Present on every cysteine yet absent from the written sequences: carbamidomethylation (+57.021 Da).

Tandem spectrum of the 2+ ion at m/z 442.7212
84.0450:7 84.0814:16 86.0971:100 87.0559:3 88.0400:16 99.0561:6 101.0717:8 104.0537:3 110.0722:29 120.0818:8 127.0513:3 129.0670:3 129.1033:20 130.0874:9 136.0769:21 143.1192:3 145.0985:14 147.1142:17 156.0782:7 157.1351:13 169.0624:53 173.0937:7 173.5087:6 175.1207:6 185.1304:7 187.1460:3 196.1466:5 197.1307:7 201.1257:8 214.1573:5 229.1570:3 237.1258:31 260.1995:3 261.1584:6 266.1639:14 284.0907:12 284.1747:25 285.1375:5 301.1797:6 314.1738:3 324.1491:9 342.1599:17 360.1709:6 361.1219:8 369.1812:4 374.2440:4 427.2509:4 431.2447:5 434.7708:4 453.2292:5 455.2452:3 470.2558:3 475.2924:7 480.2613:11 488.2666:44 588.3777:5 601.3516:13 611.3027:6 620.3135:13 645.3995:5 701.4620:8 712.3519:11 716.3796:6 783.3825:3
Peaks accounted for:
175.1207  y1
480.2613  y4
611.3027  y5
712.3519  y6
783.3825  y7
173.0937  b2
145.0985  a2
104.0537  immonium M
120.0818  immonium F
Proposed sequence: TATMSAFR, probability 85%; alternatively TYMDNIK, probability 10%
Different peptides fit this precursor.
Modified residues: none | Chemical formula: C37H61N11O12S | Precursor mass error: +6.4 ppm | Explained intensity: 10% | Taxon: Saccharomyces cerevisiae | Measured neutral mass: 883.428 Da

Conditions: Material from Saccharomyces cerevisiae was analysed. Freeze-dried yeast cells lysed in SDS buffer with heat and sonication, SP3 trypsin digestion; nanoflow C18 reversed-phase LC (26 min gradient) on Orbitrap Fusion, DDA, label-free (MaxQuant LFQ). The sample was digested using trypsin. Fragmentation used: HCD.